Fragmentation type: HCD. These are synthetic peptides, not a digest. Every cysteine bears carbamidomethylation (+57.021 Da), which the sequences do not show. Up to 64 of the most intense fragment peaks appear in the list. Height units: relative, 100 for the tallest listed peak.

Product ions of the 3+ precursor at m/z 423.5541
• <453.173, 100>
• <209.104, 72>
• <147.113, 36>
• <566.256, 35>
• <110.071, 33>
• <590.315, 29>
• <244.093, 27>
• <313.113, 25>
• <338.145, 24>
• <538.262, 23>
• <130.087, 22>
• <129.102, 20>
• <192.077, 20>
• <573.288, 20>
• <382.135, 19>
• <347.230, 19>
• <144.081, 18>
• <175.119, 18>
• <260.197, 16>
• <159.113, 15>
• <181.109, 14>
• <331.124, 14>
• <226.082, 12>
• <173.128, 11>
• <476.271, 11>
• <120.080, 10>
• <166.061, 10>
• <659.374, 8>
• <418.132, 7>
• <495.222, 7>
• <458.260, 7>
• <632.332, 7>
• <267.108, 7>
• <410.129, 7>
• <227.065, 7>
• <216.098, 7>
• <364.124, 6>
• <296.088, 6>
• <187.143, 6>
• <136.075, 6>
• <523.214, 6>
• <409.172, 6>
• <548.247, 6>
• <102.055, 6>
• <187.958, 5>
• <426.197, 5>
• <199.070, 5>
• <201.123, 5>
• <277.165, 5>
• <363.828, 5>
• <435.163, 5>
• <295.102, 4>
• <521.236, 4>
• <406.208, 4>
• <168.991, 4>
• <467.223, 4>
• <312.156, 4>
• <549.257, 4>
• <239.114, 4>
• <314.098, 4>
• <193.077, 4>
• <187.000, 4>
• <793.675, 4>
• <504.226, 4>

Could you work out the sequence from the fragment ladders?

The neutral mass of the precursor (m/z 423.5541, 3+) is 1267.640 Da.

y ladder from the C-terminus, baseline water + proton = 19.018:
y1 147.113: +128.095 = K
y2 260.197: +113.084 = L/I
y3 347.230: +87.033 = S
y4 476.271: +129.041 = E
y5 590.315: +114.044 = N
Intact peptide (MH+) less the final y ion: 678.33 = a gap (residues unknown)

b ladder (N-terminus first), start = proton (1.007):
b2 209.104: +208.097 = a gap, perhaps A + H
b3 338.145: +129.041 = E
b4 453.173: +115.028 = D
b5 566.256: +113.083 = L/I

Across the two ladders, b 566.256 to the complement of y 590.315: 113.08 = L/I

Result: [208.097 Da]EDLLNESLK, incomplete where a mass is shown. L is written for L/I.

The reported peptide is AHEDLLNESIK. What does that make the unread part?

208.097 = AH (calculated 208.096)
Its calculated mass is 1267.641 Da, and the precursor gives 1267.640.

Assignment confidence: firm, 99%
Matched peaks:
- 102.055: imm(E)
- 110.071: imm(H)
- 129.102: y1-H2O
- 130.087: y1-NH3
- 147.113: y1
- 173.128: internal SI-CO
- 181.109: a2
- 201.123: internal SI
- 209.104: b2
- 216.098: internal NE-CO
- 226.082: internal NE-H2O
- 239.114: internal HE-CO
- 244.093: internal NE
- 260.197: y2
- 267.108: internal HE
- 313.113: internal NES-H2O
- 331.124: internal NES
- 338.145: b3
- 347.230: y3
- 364.124: internal HED-H2O
- 382.135: internal HED
- 435.163: b4-H2O
- 453.173: b4
- 458.260: y4-H2O
- 476.271: y4
- 495.222: internal HEDL
- 538.262: a5
- 548.247: b5-H2O
- 566.256: b5
- 573.288: y5-NH3
- 590.315: y5